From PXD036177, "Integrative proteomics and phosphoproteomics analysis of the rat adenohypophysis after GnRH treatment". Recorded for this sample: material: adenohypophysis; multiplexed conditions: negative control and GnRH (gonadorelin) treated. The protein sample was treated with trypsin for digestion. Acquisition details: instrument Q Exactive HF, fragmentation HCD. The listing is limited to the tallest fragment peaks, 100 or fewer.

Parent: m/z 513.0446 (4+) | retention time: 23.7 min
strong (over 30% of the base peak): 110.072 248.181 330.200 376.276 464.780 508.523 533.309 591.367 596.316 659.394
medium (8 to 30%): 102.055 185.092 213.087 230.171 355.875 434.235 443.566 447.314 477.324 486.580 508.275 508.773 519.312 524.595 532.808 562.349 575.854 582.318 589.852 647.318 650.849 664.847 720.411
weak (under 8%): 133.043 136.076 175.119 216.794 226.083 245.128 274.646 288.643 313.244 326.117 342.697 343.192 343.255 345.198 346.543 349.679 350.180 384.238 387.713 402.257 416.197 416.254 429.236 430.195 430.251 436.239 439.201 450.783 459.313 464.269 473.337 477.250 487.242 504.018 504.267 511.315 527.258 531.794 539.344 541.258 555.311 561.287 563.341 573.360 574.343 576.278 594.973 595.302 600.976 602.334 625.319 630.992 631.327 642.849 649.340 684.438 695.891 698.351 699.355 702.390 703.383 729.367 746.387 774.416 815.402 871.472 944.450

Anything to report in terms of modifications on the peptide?
Yes, specifically a TMT 6/10/11-plex tag on the N-terminus, a TMT 6/10/11-plex tag on K2 and a TMT 6/10/11-plex tag on K12.

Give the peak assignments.
376.276 = y1, 447.314 = y2, 659.394 = y4, 330.200 = y4(2+), 774.416 = y5, 387.713 = y5(2+), 871.472 = y6, 436.239 = y6(2+), 345.198 = b1, 464.780 = b4(2+), 533.309 = b5(2+), 355.875 = b5(3+), 589.852 = b6(2+), 695.891 = b8(2+), 477.250 = internal PEHI, 102.055 = imm E, 110.072 = imm H, 230.171 = intact tag

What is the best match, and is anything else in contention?
[+229.1629]-DK[+229.1629]PEHIPDPDAK[+229.1629], near certain

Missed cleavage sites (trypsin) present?
No, none.